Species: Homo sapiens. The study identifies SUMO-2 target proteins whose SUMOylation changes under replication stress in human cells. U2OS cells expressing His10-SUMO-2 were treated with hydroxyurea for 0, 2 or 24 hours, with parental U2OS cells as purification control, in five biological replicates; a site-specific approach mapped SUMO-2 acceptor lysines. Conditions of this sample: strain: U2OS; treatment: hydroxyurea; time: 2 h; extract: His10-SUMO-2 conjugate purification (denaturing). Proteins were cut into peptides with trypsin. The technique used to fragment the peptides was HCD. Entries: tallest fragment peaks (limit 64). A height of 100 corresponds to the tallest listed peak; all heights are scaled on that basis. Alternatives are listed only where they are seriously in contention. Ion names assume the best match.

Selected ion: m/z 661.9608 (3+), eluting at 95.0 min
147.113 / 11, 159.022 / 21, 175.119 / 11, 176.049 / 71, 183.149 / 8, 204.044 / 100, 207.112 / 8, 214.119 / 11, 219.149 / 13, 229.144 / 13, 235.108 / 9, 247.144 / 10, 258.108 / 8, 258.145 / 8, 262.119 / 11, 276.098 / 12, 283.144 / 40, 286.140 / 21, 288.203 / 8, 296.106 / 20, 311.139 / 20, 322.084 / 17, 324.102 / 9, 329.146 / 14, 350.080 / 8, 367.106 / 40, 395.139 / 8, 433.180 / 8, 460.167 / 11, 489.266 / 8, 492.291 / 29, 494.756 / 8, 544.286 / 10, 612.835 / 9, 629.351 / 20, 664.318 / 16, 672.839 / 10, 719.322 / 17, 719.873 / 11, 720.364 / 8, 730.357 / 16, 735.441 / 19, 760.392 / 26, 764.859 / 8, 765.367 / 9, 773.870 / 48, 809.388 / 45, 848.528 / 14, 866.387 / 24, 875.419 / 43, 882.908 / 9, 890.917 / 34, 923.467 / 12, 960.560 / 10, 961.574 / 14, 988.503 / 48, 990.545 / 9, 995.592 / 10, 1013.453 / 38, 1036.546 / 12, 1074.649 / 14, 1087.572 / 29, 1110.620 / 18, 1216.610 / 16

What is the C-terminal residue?
That is arginine (R).

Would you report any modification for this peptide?
Yes. Present: carbamylation on the N-terminus and carbamidomethylation on C1.

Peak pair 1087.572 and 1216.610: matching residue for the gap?
Delta = 129.038; match: glutamate (E) (residue mass 129.043).

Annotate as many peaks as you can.
y1 +R at 175.119 | y2 +L at 288.203 | y4 +GF at 492.291 | y5 +H at 629.351 | y6 +M at 760.392 | y7 +D at 875.419 | y8 +L at 988.503 | y8^2+ at 494.756 | y9 +V at 1087.572 | y9^2+ at 544.286 | y10 +E at 1216.610 | y11^2+ +Q at 672.839 | y12^2+ +D at 730.357 | y13^2+ +S at 773.870 | y14^2+ +A at 809.388 | y15^2+ +Y at 890.917 | b1 +[Carbamyl]-C[Carbamidomethyl] at 204.044 | b2 +Y at 367.106 | y13-H2O^2+ at 764.859 | a1 at 176.049 | int. YA-CO at 207.112 | int. YA at 235.108 | int. QE at 258.108 | int. SDQE at 460.167 | y13-H2O^2+ iso1 at 765.367

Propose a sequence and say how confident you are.
#1 [Carbamyl]-C[Carbamidomethyl]YASDQEVLDMHGFLR | 99%

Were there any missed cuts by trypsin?
The peptide contains none.

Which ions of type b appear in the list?
b1 and b2.

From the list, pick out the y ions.
y1, y2, y4, y5, y6, y7, y8, y9, y10, y11, y12, y13, y14 and y15.

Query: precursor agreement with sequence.
Calculation gives m/z 661.9611, hence an error of -0.5 ppm.